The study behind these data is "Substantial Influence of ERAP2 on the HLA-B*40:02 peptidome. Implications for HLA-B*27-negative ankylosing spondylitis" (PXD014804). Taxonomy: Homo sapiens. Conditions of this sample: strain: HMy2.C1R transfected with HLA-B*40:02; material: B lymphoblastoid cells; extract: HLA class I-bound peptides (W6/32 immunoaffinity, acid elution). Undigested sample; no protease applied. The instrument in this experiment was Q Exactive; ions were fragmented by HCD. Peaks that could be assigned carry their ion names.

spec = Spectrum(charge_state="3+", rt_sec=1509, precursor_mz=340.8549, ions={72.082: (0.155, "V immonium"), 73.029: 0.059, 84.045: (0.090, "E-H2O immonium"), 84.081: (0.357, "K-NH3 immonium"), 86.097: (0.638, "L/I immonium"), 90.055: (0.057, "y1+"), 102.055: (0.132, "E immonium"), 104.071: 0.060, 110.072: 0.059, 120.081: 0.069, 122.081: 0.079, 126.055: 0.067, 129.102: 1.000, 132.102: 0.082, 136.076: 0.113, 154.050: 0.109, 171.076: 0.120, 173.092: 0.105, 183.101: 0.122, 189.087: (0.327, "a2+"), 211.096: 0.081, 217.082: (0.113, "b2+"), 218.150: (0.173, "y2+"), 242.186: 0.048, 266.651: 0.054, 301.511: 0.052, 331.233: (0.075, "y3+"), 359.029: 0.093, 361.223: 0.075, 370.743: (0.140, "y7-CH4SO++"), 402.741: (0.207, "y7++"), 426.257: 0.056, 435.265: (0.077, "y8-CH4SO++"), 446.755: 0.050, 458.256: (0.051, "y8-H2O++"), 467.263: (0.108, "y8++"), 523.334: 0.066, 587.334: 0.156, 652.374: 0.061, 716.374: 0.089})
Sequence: SEM(ox)RAVIKA [very high]
Molecular formula: C42H77N13O14S
Calculated monoisotopic mass: 1019.5434 Da
Mass error: -0.5 ppm
Matched intensity: 48%
Bonds covered: 5 of 8
Protein match: Protein polybromo-1 (PBRM1, Q86U86)
Residues: 1391-1399
Protein's organism: Homo sapiens
Measured neutral mass: 1019.543 Da
Order not shown by the fragments: M3-V6